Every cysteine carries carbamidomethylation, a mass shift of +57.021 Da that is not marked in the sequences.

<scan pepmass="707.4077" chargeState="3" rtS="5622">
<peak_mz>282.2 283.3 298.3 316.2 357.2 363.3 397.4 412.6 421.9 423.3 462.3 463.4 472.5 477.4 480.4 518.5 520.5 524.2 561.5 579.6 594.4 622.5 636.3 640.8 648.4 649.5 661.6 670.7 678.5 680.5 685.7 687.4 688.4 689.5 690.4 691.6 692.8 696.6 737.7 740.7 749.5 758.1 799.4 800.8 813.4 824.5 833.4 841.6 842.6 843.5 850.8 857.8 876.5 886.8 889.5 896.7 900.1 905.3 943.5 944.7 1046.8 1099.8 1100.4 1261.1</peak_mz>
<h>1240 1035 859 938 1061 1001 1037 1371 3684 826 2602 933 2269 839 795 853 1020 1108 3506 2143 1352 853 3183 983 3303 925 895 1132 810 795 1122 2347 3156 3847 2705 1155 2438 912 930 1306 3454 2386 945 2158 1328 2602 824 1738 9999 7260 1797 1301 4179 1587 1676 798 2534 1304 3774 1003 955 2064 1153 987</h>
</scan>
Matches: {"ELVD(-h2o)GKLILTLTHGSVVSTR": "more likely than not", "E(-h2o)LVDGKLILTLTHGSVVSTR": "less likely"}
These differ only in where the modification sits.
From protein: Fatty acid-binding protein, heart (Fabp3, P11404) | Protein's organism: Mus musculus
Marked peaks under the best match: y3 (363.3); y4 (462.3); y6 (648.4); y8 (842.6); y8^2 (421.9); y9 (943.5); y9^2 (472.5); y11^2 (579.6); y12^2 (636.3); y13^2 (692.8); y16^2 (841.6); y7-H2O (687.4); y8-H2O (824.5); y5 or y16^3 (561.5); y4+i (463.4); y6+i (649.5); y9+i (944.7)

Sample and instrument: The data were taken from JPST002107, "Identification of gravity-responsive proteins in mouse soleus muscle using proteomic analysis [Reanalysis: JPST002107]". Sample source (organism): Mus musculus. Conditions of this sample: strain: C57BL/6J; material: soleus muscle; treatment: spaceflight. Enzymatic digestion was performed using trypsin. Instrument | LTQ Orbitrap Elite. MS2 resolution: low (0.5 m/z tolerance).